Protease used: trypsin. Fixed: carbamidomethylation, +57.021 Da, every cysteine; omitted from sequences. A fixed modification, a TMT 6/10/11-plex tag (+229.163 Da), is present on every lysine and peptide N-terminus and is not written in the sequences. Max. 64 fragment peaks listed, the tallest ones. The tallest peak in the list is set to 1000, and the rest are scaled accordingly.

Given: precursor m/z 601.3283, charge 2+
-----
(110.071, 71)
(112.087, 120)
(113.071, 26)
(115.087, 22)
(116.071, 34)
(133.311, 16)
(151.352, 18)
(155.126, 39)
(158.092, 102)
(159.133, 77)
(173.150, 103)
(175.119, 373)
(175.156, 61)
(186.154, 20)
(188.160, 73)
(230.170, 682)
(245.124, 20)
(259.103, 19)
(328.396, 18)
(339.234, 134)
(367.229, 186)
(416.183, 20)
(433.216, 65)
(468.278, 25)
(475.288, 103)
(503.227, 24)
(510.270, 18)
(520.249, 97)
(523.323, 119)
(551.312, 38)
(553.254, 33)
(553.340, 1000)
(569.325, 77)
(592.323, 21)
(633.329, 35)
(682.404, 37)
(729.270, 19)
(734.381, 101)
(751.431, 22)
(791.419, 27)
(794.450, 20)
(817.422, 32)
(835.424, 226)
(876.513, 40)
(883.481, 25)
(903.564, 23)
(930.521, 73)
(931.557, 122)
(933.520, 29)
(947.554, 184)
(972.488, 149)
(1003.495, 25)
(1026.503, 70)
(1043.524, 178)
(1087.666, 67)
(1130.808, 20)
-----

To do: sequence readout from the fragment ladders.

Precursor m/z 601.3283 at 2+ works out to 1200.642 Da neutral mass.

The y series is read from the C-terminus and starts from water plus a proton (19.018):
y1 175.119: +156.101 = R
y? 433.216: +258.097 = perhaps E + E
y? 520.249: +87.033 = S
y? 633.329: +113.080 = L/I
y? 734.381: +101.052 = T
y? 835.424: +101.043 = T
Between the last y ion and the whole peptide (MH+): 366.23 = H with the terminal +229.16

b series, read from the N-terminus, starting from a proton (1.007):
b1 367.229: +366.222 = H with the terminal +229.16
b2 468.278: +101.049 = T
b3 569.325: +101.047 = T
b4 682.404: +113.079 = L/I
b? 883.481: +201.077 = a gap that may be N + S (this step gives no order)
(MH+ - H2O) less the final b ion: 300.16 = an open gap

From b 883.481, y 433.216 and the neutral mass: 114.04 = perhaps N, or G + G
From b 883.481, y 175.119 and the neutral mass: 144.06 = a gap that may be G + S (this step gives no order)

These singly charged ions give only part of the sequence: HTTLS[gap 114.04][gap 144.06]R. Leu and Ile weigh the same, so both are written L.

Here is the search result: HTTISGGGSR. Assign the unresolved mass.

- GG: calculated 114.043, observed 114.04
- GS: calculated 144.053, observed 144.06
Calculated mass 1200.641 Da; observed 1200.642 Da.

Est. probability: 99%
Fragment annotation: 110.071 H immonium, 112.087 R-17 immonium, 158.092 y(1)-17, 175.119 y(1), 230.170 cleaved tag, 245.124 y(2)-17, 259.103 internal SGGG, 339.234 a(1), 367.229 b(1), 416.183 y(5)-17, 433.216 y(5), 468.278 b(2), 503.227 y(6)-17, 520.249 y(6), 551.312 b(3)-18, 569.325 b(3), 592.323 precursor-18^2+, 633.329 y(7), 682.404 b(4), 734.381 y(8), 751.431 b(5)-18, 817.422 y(9)-18, 835.424 y(9), 883.481 b(7)